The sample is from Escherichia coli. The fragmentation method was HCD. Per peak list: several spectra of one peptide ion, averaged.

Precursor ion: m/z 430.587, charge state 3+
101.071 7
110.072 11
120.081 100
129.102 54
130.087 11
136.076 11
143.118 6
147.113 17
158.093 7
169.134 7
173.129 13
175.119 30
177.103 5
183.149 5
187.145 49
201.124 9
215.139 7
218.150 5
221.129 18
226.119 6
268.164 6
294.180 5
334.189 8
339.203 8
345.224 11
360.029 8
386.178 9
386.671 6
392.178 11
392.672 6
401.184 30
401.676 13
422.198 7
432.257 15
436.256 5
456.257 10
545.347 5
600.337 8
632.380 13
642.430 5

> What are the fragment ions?
120.081	F immonium
129.102	y1-H2O
130.087	y1-NH3
147.113	y1
187.145	a2
215.139	b2
268.164	y5^2
294.180	y2
339.203	internal PVAA
436.256	y4
632.380	y6

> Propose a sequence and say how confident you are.
TLLSDKPVAAFK
How sure: near certain, 99%
Alternative assignments: -

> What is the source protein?
Galactofuranose transporter ATP-binding protein YtfR (ytfR, Q6BEX0), residues 257 to 268.

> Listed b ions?
b2.

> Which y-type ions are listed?
y1, y2, y4, y5 and y6.

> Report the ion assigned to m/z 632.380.
The signal at m/z 632.380 corresponds to y6, namely the last 6 residues (PVAAFK), charge 1+.